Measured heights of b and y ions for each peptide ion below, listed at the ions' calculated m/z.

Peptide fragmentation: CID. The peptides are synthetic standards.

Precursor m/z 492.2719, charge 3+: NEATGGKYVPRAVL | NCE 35
m/z: 244.093 | I: 0.100 "b2"; m/z: 278.184 | I: 0.080 "y5^2"; m/z: 315.130 | I: 0.030 "b3"; m/z: 327.719 | I: 0.060 "y6^2"; m/z: 329.661 | I: 0.030 "b7^2"; m/z: 409.250 | I: 0.010 "y7^2";
m/z: 411.193 | I: 0.050 "b8^2"; m/z: 416.178 | I: 0.050 "b4"; m/z: 460.727 | I: 0.270 "b9^2"; m/z: 473.199 | I: 0.030 "b5"; m/z: 501.808 | I: 0.060 "y9^2"; m/z: 530.221 | I: 0.120 "b6";
m/z: 555.361 | I: 0.550 "y5"; m/z: 580.843 | I: 0.260 "y11^2"; m/z: 616.362 | I: 1.000 "y12^2"; m/z: 654.430 | I: 0.020 "y6"; m/z: 658.315 | I: 0.050 "b7"; m/z: 672.357 | I: 0.180 "b13^2";
m/z: 680.883 | I: 0.100 "y13^2"; m/z: 817.493 | I: 0.020 "y7"; m/z: 821.379 | I: 0.090 "b8"; m/z: 920.447 | I: 0.020 "b9"

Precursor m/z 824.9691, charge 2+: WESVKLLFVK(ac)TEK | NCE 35
m/z: 276.155 | I: 0.020 "y2"; m/z: 316.129 | I: 0.130 "b2"; m/z: 377.203 | I: 0.110 "y3"; m/z: 403.161 | I: 0.100 "b3"; m/z: 428.750 | I: 0.050 "b7^2"; m/z: 502.230 | I: 0.050 "b4";
m/z: 547.309 | I: 0.260 "y4"; m/z: 574.358 | I: 0.120 "y9^2"; m/z: 623.892 | I: 0.030 "y10^2"; m/z: 630.325 | I: 0.060 "b5"; m/z: 636.871 | I: 0.010 "b10^2"; m/z: 646.377 | I: 0.230 "y5";
m/z: 667.408 | I: 0.380 "y11^2"; m/z: 731.929 | I: 0.110 "y12^2"; m/z: 743.409 | I: 0.250 "b6"; m/z: 751.916 | I: 0.020 "b12^2"; m/z: 793.445 | I: 0.730 "y6"; m/z: 856.493 | I: 0.210 "b7";
m/z: 906.529 | I: 0.790 "y7"; m/z: 1003.561 | I: 0.120 "b8"; m/z: 1019.614 | I: 1.000 "y8"; m/z: 1102.630 | I: 0.190 "b9"; m/z: 1147.708 | I: 0.590 "y9"; m/z: 1246.777 | I: 0.120 "y10";
m/z: 1272.735 | I: 0.120 "b10"; m/z: 1333.809 | I: 0.230 "y11"; m/z: 1373.783 | I: 0.050 "b11"; m/z: 1462.852 | I: 0.010 "y12"; m/z: 1502.825 | I: 0.060 "b12"

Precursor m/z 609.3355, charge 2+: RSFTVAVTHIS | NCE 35
m/z: 244.140 | I: 0.030 "b2"; m/z: 356.193 | I: 0.040 "y3"; m/z: 431.743 | I: 0.030 "b8^2"; m/z: 457.241 | I: 0.060 "y4"; m/z: 492.257 | I: 0.110 "b4"; m/z: 500.272 | I: 1.000 "b9^2";
m/z: 556.309 | I: 0.030 "y5"; m/z: 556.814 | I: 0.860 "b10^2"; m/z: 591.325 | I: 0.100 "b5"; m/z: 627.346 | I: 0.020 "y6"; m/z: 662.362 | I: 0.040 "b6"; m/z: 761.430 | I: 0.150 "b7";
m/z: 862.478 | I: 0.210 "b8"; m/z: 999.537 | I: 0.080 "b9"

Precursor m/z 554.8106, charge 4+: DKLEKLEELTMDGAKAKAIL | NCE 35
m/z: 215.155 | I: 0.010 "y6^3"; m/z: 243.150 | I: 0.020 "b6^3"; m/z: 244.129 | I: 0.030 "b2"; m/z: 245.186 | I: 0.020 "y2"; m/z: 322.229 | I: 0.020 "y6^2"; m/z: 339.864 | I: 0.010 "y10^3";
m/z: 357.213 | I: 0.030 "b3"; m/z: 357.747 | I: 0.010 "y7^2"; m/z: 364.221 | I: 0.020 "b6^2"; m/z: 386.258 | I: 0.250 "y8^2"; m/z: 428.742 | I: 0.020 "b7^2"; m/z: 443.771 | I: 0.020 "y9^2";
m/z: 444.318 | I: 0.020 "y4"; m/z: 482.578 | I: 0.020 "b12^3"; m/z: 486.256 | I: 0.080 "b4"; m/z: 493.264 | I: 0.030 "b8^2"; m/z: 497.269 | I: 0.010 "y14^3"; m/z: 501.585 | I: 0.020 "b13^3";
m/z: 509.292 | I: 0.050 "y10^2"; m/z: 515.355 | I: 0.270 "y5"; m/z: 534.964 | I: 0.040 "y15^3"; m/z: 559.816 | I: 0.040 "y11^2"; m/z: 577.662 | I: 0.060 "y16^3"; m/z: 591.641 | I: 0.070 "b16^3";
m/z: 600.330 | I: 0.040 "b10^2"; m/z: 614.351 | I: 0.300 "b5"; m/z: 616.358 | I: 0.090 "y12^2"; m/z: 620.676 | I: 0.150 "y17^3"; m/z: 634.340 | I: 0.020 "b17^3"; m/z: 643.450 | I: 0.040 "y6";
m/z: 658.019 | I: 0.020 "b18^3"; m/z: 658.371 | I: 1.000 "y18^3"; m/z: 665.850 | I: 0.050 "b11^2"; m/z: 680.879 | I: 0.130 "y13^2"; m/z: 695.714 | I: 0.090 "b19^3"; m/z: 714.487 | I: 0.060 "y7";
m/z: 723.363 | I: 0.190 "b12^2"; m/z: 727.435 | I: 0.020 "b6"; m/z: 745.400 | I: 0.070 "y14^2"; m/z: 751.874 | I: 0.020 "b13^2"; m/z: 771.509 | I: 0.010 "y8"; m/z: 801.942 | I: 0.050 "y15^2";
m/z: 856.477 | I: 0.030 "b7"; m/z: 865.990 | I: 0.030 "y16^2"; m/z: 886.536 | I: 0.030 "y9"; m/z: 987.053 | I: 0.020 "y18^2"; m/z: 1098.604 | I: 0.010 "b9"

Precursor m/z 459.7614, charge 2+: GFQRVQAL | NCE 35
m/z: 132.102 | I: 0.040 "y1"; m/z: 203.139 | I: 0.390 "y2"; m/z: 205.097 | I: 0.070 "b2"; m/z: 245.132 | I: 0.020 "b4^2"; m/z: 331.198 | I: 0.110 "y3"; m/z: 333.156 | I: 0.030 "b3";
m/z: 357.716 | I: 0.180 "y6^2"; m/z: 358.696 | I: 0.460 "b6^2"; m/z: 394.214 | I: 1.000 "b7^2"; m/z: 430.266 | I: 0.060 "y4"; m/z: 431.251 | I: 0.060 "y7^2"; m/z: 489.257 | I: 0.090 "b4";
m/z: 586.367 | I: 0.150 "y5"; m/z: 588.325 | I: 0.210 "b5"; m/z: 714.426 | I: 0.240 "y6"; m/z: 716.384 | I: 0.780 "b6"; m/z: 787.421 | I: 0.260 "b7"

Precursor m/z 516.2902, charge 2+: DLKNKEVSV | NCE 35
m/z: 205.118 | I: 0.170 "y2"; m/z: 229.118 | I: 0.050 "b2"; m/z: 304.187 | I: 0.020 "y3"; m/z: 357.213 | I: 0.040 "b3"; m/z: 364.701 | I: 0.010 "b6^2"; m/z: 402.235 | I: 0.490 "y7^2";
m/z: 414.235 | I: 0.100 "b7^2"; m/z: 433.229 | I: 0.010 "y4"; m/z: 457.751 | I: 0.090 "b8^2"; m/z: 458.777 | I: 1.000 "y8^2"; m/z: 471.256 | I: 0.070 "b4"; m/z: 561.324 | I: 0.050 "y5";
m/z: 599.351 | I: 0.120 "b5"; m/z: 675.367 | I: 0.310 "y6"; m/z: 728.394 | I: 0.050 "b6"; m/z: 803.462 | I: 0.120 "y7"; m/z: 827.462 | I: 0.230 "b7"; m/z: 914.494 | I: 0.020 "b8"